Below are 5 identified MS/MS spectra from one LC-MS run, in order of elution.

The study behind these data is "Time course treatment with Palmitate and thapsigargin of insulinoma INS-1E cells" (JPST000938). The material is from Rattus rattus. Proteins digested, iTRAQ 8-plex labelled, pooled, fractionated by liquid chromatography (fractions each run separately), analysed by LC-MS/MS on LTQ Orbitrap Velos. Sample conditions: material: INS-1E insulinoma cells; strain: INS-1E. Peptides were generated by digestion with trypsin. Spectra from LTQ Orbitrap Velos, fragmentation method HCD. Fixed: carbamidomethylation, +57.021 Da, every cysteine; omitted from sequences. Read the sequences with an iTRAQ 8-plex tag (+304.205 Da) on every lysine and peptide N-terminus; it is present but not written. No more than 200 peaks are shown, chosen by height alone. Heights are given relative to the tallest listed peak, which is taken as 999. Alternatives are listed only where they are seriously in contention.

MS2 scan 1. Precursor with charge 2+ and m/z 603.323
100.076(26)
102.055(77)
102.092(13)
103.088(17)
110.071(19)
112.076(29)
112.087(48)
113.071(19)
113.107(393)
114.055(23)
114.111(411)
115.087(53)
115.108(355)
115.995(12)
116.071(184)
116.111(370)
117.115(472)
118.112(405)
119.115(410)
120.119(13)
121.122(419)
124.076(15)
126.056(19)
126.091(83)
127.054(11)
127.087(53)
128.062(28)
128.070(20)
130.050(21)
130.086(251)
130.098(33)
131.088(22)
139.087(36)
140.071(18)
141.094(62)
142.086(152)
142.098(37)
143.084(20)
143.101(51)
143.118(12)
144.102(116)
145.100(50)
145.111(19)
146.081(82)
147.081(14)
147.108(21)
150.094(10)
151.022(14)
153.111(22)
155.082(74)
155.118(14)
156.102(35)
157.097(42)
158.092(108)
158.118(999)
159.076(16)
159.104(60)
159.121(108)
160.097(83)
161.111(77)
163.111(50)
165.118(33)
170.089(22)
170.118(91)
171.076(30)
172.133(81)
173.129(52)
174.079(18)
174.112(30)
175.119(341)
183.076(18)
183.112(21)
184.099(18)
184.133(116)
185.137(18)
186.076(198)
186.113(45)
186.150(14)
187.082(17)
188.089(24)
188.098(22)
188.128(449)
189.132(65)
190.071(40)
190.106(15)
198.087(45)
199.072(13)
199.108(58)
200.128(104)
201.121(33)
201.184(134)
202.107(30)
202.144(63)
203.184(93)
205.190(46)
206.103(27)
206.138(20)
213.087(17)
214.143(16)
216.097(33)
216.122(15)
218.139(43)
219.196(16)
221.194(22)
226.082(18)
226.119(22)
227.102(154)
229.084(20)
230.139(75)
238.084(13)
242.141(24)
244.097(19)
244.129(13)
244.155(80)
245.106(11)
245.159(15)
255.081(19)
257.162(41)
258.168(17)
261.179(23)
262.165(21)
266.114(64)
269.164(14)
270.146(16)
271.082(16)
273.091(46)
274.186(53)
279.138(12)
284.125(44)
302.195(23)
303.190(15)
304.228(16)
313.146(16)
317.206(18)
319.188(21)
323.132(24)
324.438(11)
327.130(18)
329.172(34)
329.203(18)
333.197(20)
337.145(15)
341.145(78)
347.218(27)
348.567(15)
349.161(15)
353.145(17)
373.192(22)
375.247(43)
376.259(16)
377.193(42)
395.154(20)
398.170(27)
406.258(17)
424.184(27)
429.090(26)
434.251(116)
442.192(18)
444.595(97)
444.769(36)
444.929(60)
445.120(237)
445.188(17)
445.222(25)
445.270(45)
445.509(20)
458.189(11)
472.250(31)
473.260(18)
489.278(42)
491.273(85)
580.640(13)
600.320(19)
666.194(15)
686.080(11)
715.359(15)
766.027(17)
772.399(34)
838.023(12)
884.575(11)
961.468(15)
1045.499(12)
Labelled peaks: 175.119 -> y1 | 274.186 -> y2 | 375.247 -> y3 | 489.278 -> y4 | 715.359 -> y6 | 772.399 -> y7 | 434.251 -> b1 | 491.273 -> b2 | 158.092 -> y1-NH3 | 257.162 -> y2-NH3 | 472.250 -> y4-NH3 | 600.320 -> y5-H2O | 473.260 -> b2-H2O | 406.258 -> a1 | 102.055 -> Imm-E | 112.087 -> Imm-R-NH3 | 113.107 -> reporter ion | 114.111 -> reporter ion | 115.108 -> reporter ion | 116.111 -> reporter ion | 117.115 -> reporter ion | 118.112 -> reporter ion | 119.115 -> reporter ion | 120.119 -> reporter ion | 121.122 -> reporter ion | 258.168 -> y2-NH3 M+1
Peptide matches: {"EGPENTVR": "90%"}
PTMs: only the fixed ones; Theoretical neutral mass: 1204.6355 Da; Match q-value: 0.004; Neutral mass: 1204.631 Da

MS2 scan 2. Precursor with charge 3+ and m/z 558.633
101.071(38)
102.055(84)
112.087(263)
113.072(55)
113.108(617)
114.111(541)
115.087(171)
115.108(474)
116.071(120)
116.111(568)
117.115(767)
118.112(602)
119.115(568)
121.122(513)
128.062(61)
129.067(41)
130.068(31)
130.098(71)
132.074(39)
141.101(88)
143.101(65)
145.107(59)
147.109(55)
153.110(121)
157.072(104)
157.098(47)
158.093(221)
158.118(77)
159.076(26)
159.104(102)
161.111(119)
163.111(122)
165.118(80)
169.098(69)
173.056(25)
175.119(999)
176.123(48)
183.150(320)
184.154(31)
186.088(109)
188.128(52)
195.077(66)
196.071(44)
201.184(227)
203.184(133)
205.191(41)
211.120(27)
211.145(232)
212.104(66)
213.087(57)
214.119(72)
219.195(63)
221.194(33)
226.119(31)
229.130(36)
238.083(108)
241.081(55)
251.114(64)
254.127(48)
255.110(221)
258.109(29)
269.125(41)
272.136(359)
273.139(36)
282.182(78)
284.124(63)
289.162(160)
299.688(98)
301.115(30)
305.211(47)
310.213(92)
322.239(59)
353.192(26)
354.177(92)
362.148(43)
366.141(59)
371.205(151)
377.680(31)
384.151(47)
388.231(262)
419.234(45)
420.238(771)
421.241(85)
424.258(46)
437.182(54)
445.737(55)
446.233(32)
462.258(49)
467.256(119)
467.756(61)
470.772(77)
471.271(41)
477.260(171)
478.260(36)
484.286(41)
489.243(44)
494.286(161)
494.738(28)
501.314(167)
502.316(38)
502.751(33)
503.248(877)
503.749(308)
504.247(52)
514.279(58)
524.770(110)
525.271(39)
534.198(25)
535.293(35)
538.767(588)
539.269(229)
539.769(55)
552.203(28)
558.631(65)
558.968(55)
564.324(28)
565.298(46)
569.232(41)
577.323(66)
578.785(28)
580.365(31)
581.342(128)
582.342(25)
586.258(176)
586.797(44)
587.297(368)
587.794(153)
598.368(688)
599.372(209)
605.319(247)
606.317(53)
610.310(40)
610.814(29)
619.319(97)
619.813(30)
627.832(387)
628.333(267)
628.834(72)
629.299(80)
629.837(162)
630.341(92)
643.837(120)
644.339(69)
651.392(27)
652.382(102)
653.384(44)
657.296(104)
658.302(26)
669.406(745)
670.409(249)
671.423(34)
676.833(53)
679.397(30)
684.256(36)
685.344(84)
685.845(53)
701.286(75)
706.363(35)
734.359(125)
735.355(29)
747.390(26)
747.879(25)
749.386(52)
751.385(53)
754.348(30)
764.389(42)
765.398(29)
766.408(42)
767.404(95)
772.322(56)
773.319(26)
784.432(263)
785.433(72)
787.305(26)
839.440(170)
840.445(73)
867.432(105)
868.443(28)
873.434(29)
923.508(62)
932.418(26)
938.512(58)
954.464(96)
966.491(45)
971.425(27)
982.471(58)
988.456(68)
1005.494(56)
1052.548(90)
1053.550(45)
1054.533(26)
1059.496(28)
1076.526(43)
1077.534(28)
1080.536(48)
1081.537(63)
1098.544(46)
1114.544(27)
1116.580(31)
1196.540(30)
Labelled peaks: 175.119 -> y1 | 289.162 -> y2 | 388.231 -> y3 | 501.314 -> y4 | 598.368 -> y5 | 299.688 -> y5²⁺ | 669.406 -> y6 | 784.432 -> y7 | 470.772 -> y8²⁺ | 535.293 -> y9²⁺ | 627.832 -> y11²⁺ | 420.238 -> b1 | 477.260 -> b2 | 605.319 -> b3 | 734.359 -> b4 | 445.737 -> b5²⁺ | 1005.494 -> b6 | 503.248 -> b6²⁺ | 1076.526 -> b7 | 538.767 -> b7²⁺ | 587.297 -> b8²⁺ | 643.837 -> b9²⁺ | 158.093 -> y1-NH3 | 272.136 -> y2-NH3 | 371.205 -> y3-NH3 | 484.286 -> y4-NH3 | 581.342 -> y5-NH3 | 652.382 -> y6-NH3 | 767.404 -> y7-NH3 | 923.508 -> y8-NH3 | 462.258 -> y8-NH3²⁺ | 1052.548 -> y9-NH3 | 619.319 -> y11-NH3²⁺ | 873.434 -> b5-NH3 | 988.456 -> b6-NH3 | 494.738 -> b6-NH3²⁺ | 1059.496 -> b7-NH3 | 578.785 -> b8-NH3²⁺ | 577.323 -> a3 | 706.363 -> a4 | 558.631 -> prec³⁺ | 141.101 -> int AP-CO | 169.098 -> int AP | 183.150 -> int PI-CO | 186.088 -> int GQ | 211.145 -> int PI | 214.119 -> int VN | 258.109 -> int QE | 282.182 -> int API | 284.124 -> int DAP | 310.213 -> int PIV | 424.258 -> int PIVN | 101.071 -> Imm-Q | 102.055 -> Imm-E | 112.087 -> Imm-R-NH3 | 305.211 -> cleaved tag | 113.108 -> reporter ion | 114.111 -> reporter ion | 115.108 -> reporter ion | 116.111 -> reporter ion | 117.115 -> reporter ion | 118.112 -> reporter ion | 119.115 -> reporter ion | 121.122 -> reporter ion | 176.123 -> y1 M+1 | 184.154 -> int PI-CO M+1 | 273.139 -> y2-NH3 M+1 | 421.241 -> b1 M+1 | 446.233 -> b5²⁺ M+1 | 471.271 -> y8²⁺ M+1 | 478.260 -> b2 M+1 | 502.316 -> y4 M+1 | 503.749 -> b6²⁺ M+1 | 504.247 -> b6²⁺ M+2 | 539.269 -> b7²⁺ M+1 | 539.769 -> b7²⁺ M+2 | 558.968 -> prec³⁺ M+1 | 582.342 -> y5-NH3 M+1 | 587.794 -> b8²⁺ M+1 | 599.372 -> y5 M+1 | 606.317 -> b3 M+1 | 619.813 -> y11-NH3²⁺ M+1 | 628.333 -> y11²⁺ M+1 | 628.834 -> y11²⁺ M+2 | 644.339 -> b9²⁺ M+1 | 653.384 -> y6-NH3 M+1 | 670.409 -> y6 M+1 | 671.423 -> y6 M+2 | 735.355 -> b4 M+1 | 785.433 -> y7 M+1 | 1053.550 -> y9-NH3 M+1 | 1077.534 -> b7 M+1
Peptide matches: {"DGQERDAPIVNR": "99%"}
PTMs: only the fixed ones; Theoretical neutral mass: 1672.8800 Da; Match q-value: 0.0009; Neutral mass: 1672.877 Da

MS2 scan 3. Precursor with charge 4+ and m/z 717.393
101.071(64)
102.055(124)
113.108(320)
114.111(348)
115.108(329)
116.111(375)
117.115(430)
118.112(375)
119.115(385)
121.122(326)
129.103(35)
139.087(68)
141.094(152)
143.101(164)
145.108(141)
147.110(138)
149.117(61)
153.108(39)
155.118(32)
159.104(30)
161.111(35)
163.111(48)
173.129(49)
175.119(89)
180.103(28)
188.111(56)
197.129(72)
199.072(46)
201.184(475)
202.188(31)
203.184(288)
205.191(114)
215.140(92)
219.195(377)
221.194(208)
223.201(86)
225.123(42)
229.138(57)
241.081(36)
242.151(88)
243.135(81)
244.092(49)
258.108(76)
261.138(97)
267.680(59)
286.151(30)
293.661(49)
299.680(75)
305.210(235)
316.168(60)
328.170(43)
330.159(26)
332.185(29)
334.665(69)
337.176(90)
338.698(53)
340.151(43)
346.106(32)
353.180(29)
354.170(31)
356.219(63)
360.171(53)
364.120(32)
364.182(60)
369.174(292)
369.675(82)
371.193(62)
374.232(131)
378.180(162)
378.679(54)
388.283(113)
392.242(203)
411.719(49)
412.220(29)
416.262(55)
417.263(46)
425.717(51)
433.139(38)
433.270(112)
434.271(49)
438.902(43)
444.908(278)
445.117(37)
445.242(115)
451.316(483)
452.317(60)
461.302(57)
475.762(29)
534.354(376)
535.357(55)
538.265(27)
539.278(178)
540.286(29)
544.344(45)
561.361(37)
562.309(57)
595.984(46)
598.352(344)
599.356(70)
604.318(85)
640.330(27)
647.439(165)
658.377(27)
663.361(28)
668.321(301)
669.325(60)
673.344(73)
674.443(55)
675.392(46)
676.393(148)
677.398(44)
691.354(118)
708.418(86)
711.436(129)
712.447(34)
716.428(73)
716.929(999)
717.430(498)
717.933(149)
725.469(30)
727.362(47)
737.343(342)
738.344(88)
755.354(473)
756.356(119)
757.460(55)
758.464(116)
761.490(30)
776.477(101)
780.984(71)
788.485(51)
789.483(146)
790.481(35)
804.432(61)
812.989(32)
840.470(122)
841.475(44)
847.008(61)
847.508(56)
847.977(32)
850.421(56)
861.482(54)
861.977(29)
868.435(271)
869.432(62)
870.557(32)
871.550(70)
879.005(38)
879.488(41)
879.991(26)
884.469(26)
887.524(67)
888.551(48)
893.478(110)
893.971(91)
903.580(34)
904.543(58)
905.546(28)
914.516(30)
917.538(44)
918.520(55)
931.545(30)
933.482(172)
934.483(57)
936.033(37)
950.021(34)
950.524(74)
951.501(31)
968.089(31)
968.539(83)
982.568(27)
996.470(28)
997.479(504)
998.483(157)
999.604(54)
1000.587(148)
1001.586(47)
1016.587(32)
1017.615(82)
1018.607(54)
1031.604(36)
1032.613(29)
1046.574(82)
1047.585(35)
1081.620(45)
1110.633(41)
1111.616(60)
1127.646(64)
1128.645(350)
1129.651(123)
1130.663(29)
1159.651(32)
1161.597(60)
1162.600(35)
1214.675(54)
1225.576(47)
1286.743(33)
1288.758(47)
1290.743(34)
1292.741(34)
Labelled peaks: 451.316 -> y1 | 598.352 -> y2 | 299.680 -> y2²⁺ | 711.436 -> y3 | 356.219 -> y3²⁺ | 840.470 -> y4 | 968.539 -> y5 | 1081.620 -> y6 | 757.460 -> y7²⁺ | 879.005 -> y9²⁺ | 392.242 -> b1 | 539.278 -> b2 | 668.321 -> b3 | 755.354 -> b4 | 868.435 -> b5 | 997.479 -> b6 | 1225.576 -> b8 | 893.478 -> b10²⁺ | 950.021 -> b11²⁺ | 534.354 -> y2-CH4SO | 267.680 -> y2-CH4SO²⁺ | 647.439 -> y3-CH4SO | 776.477 -> y4-CH4SO | 904.543 -> y5-CH4SO | 950.524 -> y5-H2O | 951.501 -> y5-NH3 | 475.762 -> y5-H2O²⁺ | 1017.615 -> y6-CH4SO | 725.469 -> y7-CH4SO²⁺ | 847.008 -> y9-CH4SO²⁺ | 604.318 -> b3-CH4SO | 691.354 -> b4-CH4SO | 737.343 -> b4-H2O | 804.432 -> b5-CH4SO | 850.421 -> b5-H2O | 933.482 -> b6-CH4SO | 1046.574 -> b7-CH4SO | 1161.597 -> b8-CH4SO | 884.469 -> b10-H2O²⁺ | 640.330 -> a3 | 727.362 -> a4 | 330.159 -> int ESI | 346.106 -> int M(ox)ES-H2O | 353.180 -> int LQE-H2O | 364.120 -> int M(ox)ES | 371.193 -> int LQE | 674.443 -> int QKL | 676.393 -> int DQK | 789.483 -> int IDQK | 101.071 -> Imm-Q | 102.055 -> Imm-E | 305.210 -> cleaved tag | 113.108 -> reporter ion | 114.111 -> reporter ion | 115.108 -> reporter ion | 116.111 -> reporter ion | 117.115 -> reporter ion | 118.112 -> reporter ion | 119.115 -> reporter ion | 121.122 -> reporter ion | 452.317 -> y1 M+1 | 535.357 -> y2-CH4SO M+1 | 540.286 -> b2 M+1 | 599.356 -> y2 M+1 | 669.325 -> b3 M+1 | 677.398 -> int DQK M+1 | 712.447 -> y3 M+1 | 738.344 -> b4-H2O M+1 | 756.356 -> b4 M+1 | 790.481 -> int IDQK M+1 | 841.475 -> y4 M+1 | 847.508 -> y9-CH4SO²⁺ M+1 | 869.432 -> b5 M+1 | 893.971 -> b10²⁺ M+1 | 905.546 -> y5-CH4SO M+1 | 934.483 -> b6-CH4SO M+1 | 998.483 -> b6 M+1 | 1018.607 -> y6-CH4SO M+1 | 1047.585 -> b7-CH4SO M+1 | 1162.600 -> b8-CH4SO M+1
Peptide matches: {"SM(ox)ESIEIDQKLQEIM(ox)K": "99%"}
PTMs: oxidation on M2 and oxidation on M15; Theoretical neutral mass: 2865.5596 Da; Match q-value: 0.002; Neutral mass: 2865.543 Da

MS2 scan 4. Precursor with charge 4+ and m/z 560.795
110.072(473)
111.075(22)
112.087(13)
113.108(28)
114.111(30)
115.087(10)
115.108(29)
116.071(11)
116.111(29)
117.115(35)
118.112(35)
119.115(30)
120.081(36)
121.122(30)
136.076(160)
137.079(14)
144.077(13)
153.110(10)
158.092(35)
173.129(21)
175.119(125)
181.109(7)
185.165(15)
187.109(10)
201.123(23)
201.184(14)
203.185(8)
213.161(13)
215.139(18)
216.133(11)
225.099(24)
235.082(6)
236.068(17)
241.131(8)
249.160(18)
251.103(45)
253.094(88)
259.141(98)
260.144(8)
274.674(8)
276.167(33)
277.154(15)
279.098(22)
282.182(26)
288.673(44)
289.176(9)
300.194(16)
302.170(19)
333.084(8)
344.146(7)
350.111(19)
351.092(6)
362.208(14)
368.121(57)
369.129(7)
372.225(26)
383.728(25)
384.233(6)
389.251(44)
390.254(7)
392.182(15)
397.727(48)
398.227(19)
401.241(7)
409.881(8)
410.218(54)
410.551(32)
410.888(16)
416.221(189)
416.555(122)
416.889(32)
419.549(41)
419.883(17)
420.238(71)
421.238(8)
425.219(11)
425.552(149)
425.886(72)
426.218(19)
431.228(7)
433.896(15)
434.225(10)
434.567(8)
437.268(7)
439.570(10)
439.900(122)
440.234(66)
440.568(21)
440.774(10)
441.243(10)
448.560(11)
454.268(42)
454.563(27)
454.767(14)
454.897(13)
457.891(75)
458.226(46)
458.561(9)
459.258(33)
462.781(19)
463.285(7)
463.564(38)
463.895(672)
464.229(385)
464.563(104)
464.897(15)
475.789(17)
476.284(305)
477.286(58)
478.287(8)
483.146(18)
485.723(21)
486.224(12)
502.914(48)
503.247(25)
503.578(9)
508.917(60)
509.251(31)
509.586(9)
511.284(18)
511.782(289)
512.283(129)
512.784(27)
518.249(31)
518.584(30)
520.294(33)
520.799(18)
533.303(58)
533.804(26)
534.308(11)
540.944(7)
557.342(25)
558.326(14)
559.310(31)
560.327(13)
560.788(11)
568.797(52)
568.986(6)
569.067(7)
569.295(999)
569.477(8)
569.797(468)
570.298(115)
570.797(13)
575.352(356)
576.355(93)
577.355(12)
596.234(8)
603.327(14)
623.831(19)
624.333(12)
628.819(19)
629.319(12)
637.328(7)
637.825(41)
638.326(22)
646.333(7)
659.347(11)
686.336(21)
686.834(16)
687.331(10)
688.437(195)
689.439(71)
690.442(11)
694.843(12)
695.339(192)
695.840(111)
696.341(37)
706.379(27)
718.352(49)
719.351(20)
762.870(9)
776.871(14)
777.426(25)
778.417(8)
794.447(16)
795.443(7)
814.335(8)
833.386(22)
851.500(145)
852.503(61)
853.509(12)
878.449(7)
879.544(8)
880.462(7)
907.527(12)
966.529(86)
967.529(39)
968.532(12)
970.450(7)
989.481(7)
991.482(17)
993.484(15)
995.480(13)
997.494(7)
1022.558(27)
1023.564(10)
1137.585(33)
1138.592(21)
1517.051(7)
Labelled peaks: 175.119 -> y1 | 276.167 -> y2 | 389.251 -> y3 | 476.284 -> y4 | 575.352 -> y5 | 688.437 -> y6 | 851.500 -> y7 | 966.529 -> y8 | 420.238 -> b1 | 288.673 -> b2²⁺ | 362.208 -> b3²⁺ | 794.447 -> b4 | 397.727 -> b4²⁺ | 907.527 -> b5 | 454.268 -> b5²⁺ | 1022.558 -> b6 | 511.782 -> b6²⁺ | 1137.585 -> b7 | 569.295 -> b7²⁺ | 637.825 -> b8²⁺ | 425.552 -> b8³⁺ | 695.339 -> b9²⁺ | 463.895 -> b9³⁺ | 776.871 -> b10²⁺ | 518.249 -> b10³⁺ | 158.092 -> y1-NH3 | 259.141 -> y2-NH3 | 372.225 -> y3-NH3 | 459.258 -> y4-NH3 | 557.342 -> y5-H2O | 558.326 -> b2-H2O | 706.379 -> b3-NH3 | 777.426 -> b4-NH3 | 628.819 -> b8-H2O²⁺ | 686.336 -> b9-H2O²⁺ | 879.544 -> a5 | 560.788 -> prec⁴⁺ | 173.129 -> int SL-CO | 185.165 -> int LV-CO | 187.109 -> int VS | 201.123 -> int SL | 213.161 -> int LV | 215.139 -> int LT | 225.099 -> int DH-CO | 249.160 -> int YL-CO | 251.103 -> int DY-CO | 253.094 -> int DH | 277.154 -> int YL | 279.098 -> int DY | 282.182 -> int LVS-H2O | 300.194 -> int LVS | 302.170 -> int SLT | 344.146 -> int IDD | 368.121 -> int DDH | 392.182 -> int DYL | 401.241 -> int VSLT | 483.146 -> int DDHD | 110.072 -> Imm-H | 112.087 -> Imm-R-NH3 | 136.076 -> Imm-Y | 113.108 -> reporter ion | 114.111 -> reporter ion | 115.108 -> reporter ion | 116.111 -> reporter ion | 117.115 -> reporter ion | 118.112 -> reporter ion | 119.115 -> reporter ion | 121.122 -> reporter ion | 111.075 -> Imm-H M+1 | 137.079 -> Imm-Y M+1 | 260.144 -> y2-NH3 M+1 | 289.176 -> b2²⁺ M+1 | 369.129 -> int DDH M+1 | 390.254 -> y3 M+1 | 398.227 -> b4²⁺ M+1 | 421.238 -> b1 M+1 | 425.886 -> b8³⁺ M+1 | 426.218 -> b8³⁺ M+2 | 454.767 -> b5²⁺ M+1 | 464.229 -> b9³⁺ M+1 | 464.563 -> b9³⁺ M+2 | 464.897 -> b9³⁺ M+3 | 477.286 -> y4 M+1 | 478.287 -> y4 M+2 | 512.283 -> b6²⁺ M+1 | 512.784 -> b6²⁺ M+2 | 518.584 -> b10³⁺ M+1 | 569.797 -> b7²⁺ M+1 | 570.298 -> b7²⁺ M+2 | 570.797 -> b7²⁺ M+3 | 576.355 -> y5 M+1 | 577.355 -> y5 M+2 | 629.319 -> b8-H2O²⁺ M+1 | 638.326 -> b8²⁺ M+1 | 686.834 -> b9-H2O²⁺ M+1 | 687.331 -> b9-H2O²⁺ M+2 | 689.439 -> y6 M+1 | 690.442 -> y6 M+2 | 695.840 -> b9²⁺ M+1 | 696.341 -> b9²⁺ M+2 | 778.417 -> b4-NH3 M+1 | 795.443 -> b4 M+1 | 852.503 -> y7 M+1 | 853.509 -> y7 M+2 | 967.529 -> y8 M+1 | 968.532 -> y8 M+2 | 1023.564 -> b6 M+1 | 1138.592 -> b7 M+1
Peptide matches: {"DRFAIDDHDYLVSLTR": "99%"}
PTMs: only the fixed ones; Theoretical neutral mass: 2239.1540 Da; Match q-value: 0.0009; Neutral mass: 2239.151 Da

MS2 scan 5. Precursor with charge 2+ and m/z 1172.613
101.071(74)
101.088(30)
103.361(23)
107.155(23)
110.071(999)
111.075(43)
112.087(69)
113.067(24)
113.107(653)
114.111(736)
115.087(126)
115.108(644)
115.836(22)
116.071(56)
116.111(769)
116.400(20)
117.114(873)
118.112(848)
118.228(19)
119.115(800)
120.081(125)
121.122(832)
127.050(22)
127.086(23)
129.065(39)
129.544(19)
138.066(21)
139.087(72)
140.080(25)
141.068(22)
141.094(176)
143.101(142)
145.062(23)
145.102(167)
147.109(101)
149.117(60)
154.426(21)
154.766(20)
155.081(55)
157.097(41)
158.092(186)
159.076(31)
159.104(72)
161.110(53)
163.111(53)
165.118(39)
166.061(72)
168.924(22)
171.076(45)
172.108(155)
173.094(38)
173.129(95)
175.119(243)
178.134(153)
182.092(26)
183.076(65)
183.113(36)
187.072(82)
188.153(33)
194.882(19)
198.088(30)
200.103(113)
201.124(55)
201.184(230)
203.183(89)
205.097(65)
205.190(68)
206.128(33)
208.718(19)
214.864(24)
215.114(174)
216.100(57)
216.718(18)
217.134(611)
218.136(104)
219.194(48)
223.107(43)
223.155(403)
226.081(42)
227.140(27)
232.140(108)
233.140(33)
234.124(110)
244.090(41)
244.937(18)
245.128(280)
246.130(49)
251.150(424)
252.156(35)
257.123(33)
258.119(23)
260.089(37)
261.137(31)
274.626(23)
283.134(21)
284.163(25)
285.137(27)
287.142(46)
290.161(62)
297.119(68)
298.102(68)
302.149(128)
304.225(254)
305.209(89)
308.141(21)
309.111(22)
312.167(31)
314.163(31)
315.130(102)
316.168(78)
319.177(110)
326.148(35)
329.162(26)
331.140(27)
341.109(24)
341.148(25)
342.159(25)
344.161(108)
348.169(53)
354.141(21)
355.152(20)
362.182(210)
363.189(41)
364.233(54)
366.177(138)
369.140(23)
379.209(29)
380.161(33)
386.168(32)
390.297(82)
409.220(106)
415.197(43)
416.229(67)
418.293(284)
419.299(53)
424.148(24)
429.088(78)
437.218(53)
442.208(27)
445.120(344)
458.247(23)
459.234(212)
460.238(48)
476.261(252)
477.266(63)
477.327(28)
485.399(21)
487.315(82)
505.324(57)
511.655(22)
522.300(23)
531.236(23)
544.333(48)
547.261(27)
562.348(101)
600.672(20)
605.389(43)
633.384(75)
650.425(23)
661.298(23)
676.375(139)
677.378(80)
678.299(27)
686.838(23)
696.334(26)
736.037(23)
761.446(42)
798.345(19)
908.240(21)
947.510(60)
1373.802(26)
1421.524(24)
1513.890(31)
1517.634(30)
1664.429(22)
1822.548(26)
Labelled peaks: 175.119 -> y1 | 232.140 -> y2 | 379.209 -> y3 | 476.261 -> y4 | 676.375 -> y6 | 418.293 -> b1 | 505.324 -> b2 | 562.348 -> b3 | 633.384 -> b4 | 761.446 -> b5 | 947.510 -> b7 | 158.092 -> y1-NH3 | 215.114 -> y2-NH3 | 362.182 -> y3-NH3 | 458.247 -> y4-H2O | 459.234 -> y4-NH3 | 487.315 -> b2-H2O | 544.333 -> b3-H2O | 390.297 -> a1 | 477.327 -> a2 | 605.389 -> a4 | 198.088 -> int SGA-H2O | 216.100 -> int SGA | 226.081 -> int GEG-H2O | 244.090 -> int GEG | 257.123 -> int GAQ | 260.089 -> int GDS | 302.149 -> int PFG | 315.130 -> int QAD | 344.161 -> int SGAQ | 364.233 -> int LHI | 366.177 -> int DLH | 386.168 -> int AQAD | 437.218 -> int ADLH | 101.071 -> Imm-Q | 110.071 -> Imm-H | 112.087 -> Imm-R-NH3 | 305.209 -> cleaved tag | 113.107 -> reporter ion | 114.111 -> reporter ion | 115.108 -> reporter ion | 116.111 -> reporter ion | 117.114 -> reporter ion | 118.112 -> reporter ion | 119.115 -> reporter ion | 121.122 -> reporter ion | 111.075 -> Imm-H M+1 | 233.140 -> y2 M+1 | 363.189 -> y3-NH3 M+1 | 419.299 -> b1 M+1 | 460.238 -> y4-NH3 M+1 | 477.266 -> y4 M+1 | 677.378 -> y6 M+1
Peptide matches: {"LSGAQADLHIGEGDSIPFGR": "99%"}
PTMs: only the fixed ones; Theoretical neutral mass: 2343.2126 Da; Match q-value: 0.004; Neutral mass: 2343.211 Da